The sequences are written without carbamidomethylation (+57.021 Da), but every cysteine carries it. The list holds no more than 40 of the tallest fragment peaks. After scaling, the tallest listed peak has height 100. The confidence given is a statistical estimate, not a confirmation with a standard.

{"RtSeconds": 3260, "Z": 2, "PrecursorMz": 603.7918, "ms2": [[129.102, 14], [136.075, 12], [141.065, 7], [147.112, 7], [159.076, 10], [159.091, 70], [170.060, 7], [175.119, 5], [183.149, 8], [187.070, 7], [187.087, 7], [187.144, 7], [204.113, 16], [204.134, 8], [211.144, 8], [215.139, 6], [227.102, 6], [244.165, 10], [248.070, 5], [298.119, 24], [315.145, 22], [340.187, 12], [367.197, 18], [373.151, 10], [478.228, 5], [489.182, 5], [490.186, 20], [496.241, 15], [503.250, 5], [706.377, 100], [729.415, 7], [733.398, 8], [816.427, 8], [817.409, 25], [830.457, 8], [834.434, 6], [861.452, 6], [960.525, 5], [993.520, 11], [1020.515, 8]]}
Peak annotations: 147.112 y_1 +K; 204.134 y_2 +G; 367.197 y_3 +Y; 496.241 y_4 +E; 706.377 y_6 +PI; 834.434 y_7 +Q; 1020.515 y_8 +W; 187.070 b_2 +GE; 373.151 b_3 +W; 129.102 y_1-H2O; 478.228 y_4-H2O; 816.427 y_7-H2O; 817.409 y_7-NH3; 159.076 a_2; 183.149 internal PI-CO; 211.144 internal PI; 315.145 internal WQ; 340.187 internal PIE; 503.250 internal PIEY; 136.075 immonium Y; 159.091 immonium W
Candidates, best first:
1. GEWQPIEYGK (99%)
Modified residues: none; Monoisotopic mass: 1205.5717 Da; Error: -2.2 ppm; Share of listed intensity explained: 69%; Protein's organism: Homo sapiens; Measured neutral mass: 1205.569 Da

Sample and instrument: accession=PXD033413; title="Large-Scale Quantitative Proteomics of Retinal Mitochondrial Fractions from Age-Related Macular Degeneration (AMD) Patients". The sample was prepared from Homo sapiens. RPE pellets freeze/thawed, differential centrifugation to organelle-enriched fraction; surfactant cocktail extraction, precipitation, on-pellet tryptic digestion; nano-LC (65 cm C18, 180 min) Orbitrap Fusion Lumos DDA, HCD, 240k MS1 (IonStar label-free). Conditions of this sample: material: retinal pigment epithelium, organelle-enriched fraction; clinical group: no AMD (Minnesota Grading System stage 1). For digestion, trypsin was used. The experiment used Orbitrap Fusion Lumos as its mass spectrometer.